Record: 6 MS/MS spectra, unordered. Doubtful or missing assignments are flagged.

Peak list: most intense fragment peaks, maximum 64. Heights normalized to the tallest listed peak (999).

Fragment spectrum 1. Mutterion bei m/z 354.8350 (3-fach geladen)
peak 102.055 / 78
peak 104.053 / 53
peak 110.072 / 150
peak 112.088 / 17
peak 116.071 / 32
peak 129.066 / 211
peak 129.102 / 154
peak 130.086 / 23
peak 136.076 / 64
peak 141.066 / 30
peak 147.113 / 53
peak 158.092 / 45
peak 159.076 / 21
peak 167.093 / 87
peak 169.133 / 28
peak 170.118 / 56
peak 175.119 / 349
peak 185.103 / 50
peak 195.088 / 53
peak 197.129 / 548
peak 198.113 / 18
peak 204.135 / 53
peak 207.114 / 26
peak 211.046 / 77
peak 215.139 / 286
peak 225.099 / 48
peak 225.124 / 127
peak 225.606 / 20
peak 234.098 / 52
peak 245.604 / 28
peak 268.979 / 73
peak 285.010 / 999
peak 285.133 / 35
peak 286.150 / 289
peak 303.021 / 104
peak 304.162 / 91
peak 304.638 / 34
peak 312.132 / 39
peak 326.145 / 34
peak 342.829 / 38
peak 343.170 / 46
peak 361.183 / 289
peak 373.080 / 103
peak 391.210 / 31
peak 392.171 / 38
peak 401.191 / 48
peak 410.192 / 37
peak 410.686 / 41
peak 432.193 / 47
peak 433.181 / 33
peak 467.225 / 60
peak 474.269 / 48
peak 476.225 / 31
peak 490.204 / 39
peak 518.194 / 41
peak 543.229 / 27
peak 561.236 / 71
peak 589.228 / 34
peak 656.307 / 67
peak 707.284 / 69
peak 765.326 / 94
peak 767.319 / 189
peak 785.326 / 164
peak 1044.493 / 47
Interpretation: unknown

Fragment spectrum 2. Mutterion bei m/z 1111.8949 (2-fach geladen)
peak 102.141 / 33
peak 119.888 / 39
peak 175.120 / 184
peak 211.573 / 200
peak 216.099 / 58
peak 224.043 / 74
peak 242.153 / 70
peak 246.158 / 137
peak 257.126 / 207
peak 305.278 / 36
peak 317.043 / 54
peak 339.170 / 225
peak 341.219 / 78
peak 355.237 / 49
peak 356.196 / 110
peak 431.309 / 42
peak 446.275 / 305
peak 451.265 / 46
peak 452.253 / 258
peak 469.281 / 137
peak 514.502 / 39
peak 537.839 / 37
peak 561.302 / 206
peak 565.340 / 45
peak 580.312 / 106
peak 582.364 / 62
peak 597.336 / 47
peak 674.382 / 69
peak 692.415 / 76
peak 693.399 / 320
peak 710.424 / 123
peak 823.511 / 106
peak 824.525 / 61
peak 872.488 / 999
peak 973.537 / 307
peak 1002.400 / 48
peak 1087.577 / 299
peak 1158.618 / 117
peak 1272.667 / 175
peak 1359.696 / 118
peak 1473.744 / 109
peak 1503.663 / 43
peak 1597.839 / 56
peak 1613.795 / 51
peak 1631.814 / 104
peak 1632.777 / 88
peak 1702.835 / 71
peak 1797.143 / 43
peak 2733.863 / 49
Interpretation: not identified

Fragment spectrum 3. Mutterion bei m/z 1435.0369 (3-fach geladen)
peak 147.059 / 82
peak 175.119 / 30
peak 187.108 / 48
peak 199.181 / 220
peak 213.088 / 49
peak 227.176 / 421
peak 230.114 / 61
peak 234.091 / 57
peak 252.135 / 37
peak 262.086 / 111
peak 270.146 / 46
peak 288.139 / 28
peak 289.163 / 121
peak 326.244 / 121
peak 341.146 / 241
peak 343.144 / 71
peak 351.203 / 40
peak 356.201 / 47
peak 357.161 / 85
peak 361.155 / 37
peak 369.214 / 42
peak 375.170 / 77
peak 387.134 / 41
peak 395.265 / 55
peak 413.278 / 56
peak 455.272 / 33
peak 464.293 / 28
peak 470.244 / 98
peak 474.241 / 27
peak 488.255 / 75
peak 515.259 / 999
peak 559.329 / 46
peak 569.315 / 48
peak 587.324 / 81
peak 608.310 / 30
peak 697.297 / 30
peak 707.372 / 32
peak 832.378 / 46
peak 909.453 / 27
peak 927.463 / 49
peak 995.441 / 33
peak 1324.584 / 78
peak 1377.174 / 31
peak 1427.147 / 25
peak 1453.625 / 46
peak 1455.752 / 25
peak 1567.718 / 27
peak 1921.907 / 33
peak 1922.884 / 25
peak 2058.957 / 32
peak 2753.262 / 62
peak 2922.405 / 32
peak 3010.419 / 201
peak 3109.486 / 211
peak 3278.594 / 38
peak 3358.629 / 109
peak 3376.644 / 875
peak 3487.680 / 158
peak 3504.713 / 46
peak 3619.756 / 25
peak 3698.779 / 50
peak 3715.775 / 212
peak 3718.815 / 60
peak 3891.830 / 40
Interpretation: LLVSC[+71.0371]PDQPGIVSAVSAFLFEHGANIIESNQYTTDPEGGR
Est. probability: 90%
Species: Bacillus subtilis
Ion assignments: 175.119 (y1) | 289.163 (y3) | 515.259 (y5) | 832.378 (y8) | 995.441 (y9) | 1324.584 (y12) | 1453.625 (y13) | 1921.907 (y18) | 2058.957 (y19) | 2753.262 (y25) | 3010.419 (y28) | 3109.486 (y29) | 3376.644 (y32) | 3504.713 (y33) | 3619.756 (y34) | 227.176 (b2) | 326.244 (b3) | 413.278 (b4) | 587.324 (b5) | 927.463 (b8) | 357.161 (y7-H2O 2+) | 3358.629 (y32-H2O) | 3487.680 (y33-NH3) | 3698.779 (y35-H2O) | 395.265 (b4-H2O) | 569.315 (b5-H2O) | 909.453 (b8-H2O) | 199.181 (a2) | 559.329 (a5) | 187.108 (VS internal) | 213.088 (PD internal) | 234.091 (SC[+71.0371]-CO internal) | 262.086 (SC[+71.0371] internal) | 341.146 (PDQ internal) | 343.144 (VSC[+71.0371]-H2O internal) | 361.155 (VSC[+71.0371] internal) | 387.134 (C[+71.0371]PD internal) | 474.241 (LVSC[+71.0371] internal) | 608.310 (PDQPGI internal)

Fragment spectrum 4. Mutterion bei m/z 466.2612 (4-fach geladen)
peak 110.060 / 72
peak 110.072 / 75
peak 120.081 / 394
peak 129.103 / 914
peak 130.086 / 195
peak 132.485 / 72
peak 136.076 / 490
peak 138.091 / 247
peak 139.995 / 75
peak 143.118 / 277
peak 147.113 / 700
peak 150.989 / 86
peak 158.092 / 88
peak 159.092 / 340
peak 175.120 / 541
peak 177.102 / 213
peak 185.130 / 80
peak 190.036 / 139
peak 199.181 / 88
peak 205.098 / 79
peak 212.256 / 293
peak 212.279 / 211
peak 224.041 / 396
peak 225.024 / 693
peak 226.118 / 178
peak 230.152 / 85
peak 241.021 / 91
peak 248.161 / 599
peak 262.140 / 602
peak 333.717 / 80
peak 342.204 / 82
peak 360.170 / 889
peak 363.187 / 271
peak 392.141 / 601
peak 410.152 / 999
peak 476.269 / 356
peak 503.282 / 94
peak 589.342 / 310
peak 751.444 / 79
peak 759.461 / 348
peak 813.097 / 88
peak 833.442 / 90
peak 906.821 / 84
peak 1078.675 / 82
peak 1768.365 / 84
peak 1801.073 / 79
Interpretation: no peptide assigned

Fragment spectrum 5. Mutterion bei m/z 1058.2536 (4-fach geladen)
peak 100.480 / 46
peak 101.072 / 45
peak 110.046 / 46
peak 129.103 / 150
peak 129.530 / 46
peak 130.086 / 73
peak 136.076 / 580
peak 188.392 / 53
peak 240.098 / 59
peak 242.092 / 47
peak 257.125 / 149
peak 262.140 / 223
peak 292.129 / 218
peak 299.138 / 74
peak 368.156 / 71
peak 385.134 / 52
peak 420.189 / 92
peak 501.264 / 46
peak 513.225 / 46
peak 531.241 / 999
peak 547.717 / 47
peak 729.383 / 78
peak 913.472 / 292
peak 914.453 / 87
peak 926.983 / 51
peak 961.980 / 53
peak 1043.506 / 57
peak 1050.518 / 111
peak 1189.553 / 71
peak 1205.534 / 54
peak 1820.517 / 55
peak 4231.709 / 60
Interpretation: STNSMINTGSAASIVYQQGAYYANGEFIQIHPTAIPGDDK
Est. probability: 60%
Could also be: none of these (prob. 40%)
Ion assignments: 262.140 (y2) | 531.241 (y5) | 913.472 (y9) | 1050.518 (y10) | 961.980 (y18 2+) | 1043.506 (y19 2+) | 129.103 (y1-H2O) | 130.086 (y1-NH3) | 513.225 (y5-H2O) | 257.125 (QQ internal) | 292.129 (YQ internal) | 385.134 (PGDD internal) | 420.189 (YQQ internal) | 101.072 (imm. Q) | 136.076 (imm. Y)

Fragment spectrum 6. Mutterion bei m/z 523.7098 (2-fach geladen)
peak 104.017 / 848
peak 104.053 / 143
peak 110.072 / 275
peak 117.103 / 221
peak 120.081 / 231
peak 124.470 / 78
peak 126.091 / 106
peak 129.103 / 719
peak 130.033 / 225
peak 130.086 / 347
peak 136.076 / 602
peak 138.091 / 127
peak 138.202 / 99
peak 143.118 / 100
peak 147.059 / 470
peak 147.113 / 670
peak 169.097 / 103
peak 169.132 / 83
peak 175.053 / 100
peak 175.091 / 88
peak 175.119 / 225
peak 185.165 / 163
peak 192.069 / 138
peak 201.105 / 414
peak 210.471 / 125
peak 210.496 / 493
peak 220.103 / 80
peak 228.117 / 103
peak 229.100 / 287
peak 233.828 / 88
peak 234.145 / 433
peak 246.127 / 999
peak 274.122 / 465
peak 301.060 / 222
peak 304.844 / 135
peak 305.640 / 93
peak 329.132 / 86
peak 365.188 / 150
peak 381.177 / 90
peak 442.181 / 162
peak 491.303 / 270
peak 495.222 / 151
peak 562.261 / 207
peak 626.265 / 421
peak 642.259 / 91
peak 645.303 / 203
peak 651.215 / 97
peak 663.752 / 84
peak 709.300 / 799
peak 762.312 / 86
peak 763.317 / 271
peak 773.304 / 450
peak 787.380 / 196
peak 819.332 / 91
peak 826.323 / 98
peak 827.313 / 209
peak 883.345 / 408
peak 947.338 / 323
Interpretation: VC[+71.0371]M[+15.9949]MNM[+15.9949]SK
Est. probability: 60%
Could also be: VC[+71.0371]MM[+15.9949]NM[+15.9949]SK (prob. 25%); none of these (prob. 15%)
Species: Bacillus subtilis
Ion assignments (best match): 147.113 (y1) | 234.145 (y2) | 381.177 (y3) | 495.222 (y4) | 626.265 (y5) | 773.304 (y6) | 947.338 (y7) | 274.122 (b2) | 129.103 (y1-H2O) | 130.086 (y1-NH3) | 562.261 (y5-CH4SO) | 709.300 (y6-CH4SO) | 883.345 (y7-CH4SO) | 246.127 (a2) | 104.053 (imm. M)

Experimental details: Organism(s): Bacillus subtilis subsp. subtilis str. 168. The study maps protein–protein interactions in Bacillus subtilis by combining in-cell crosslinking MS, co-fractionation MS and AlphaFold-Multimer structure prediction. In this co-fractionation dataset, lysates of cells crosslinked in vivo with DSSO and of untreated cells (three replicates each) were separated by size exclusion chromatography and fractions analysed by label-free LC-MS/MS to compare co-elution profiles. Digestion: trypsin. The mass spectrometer used for acquisition was Q Exactive.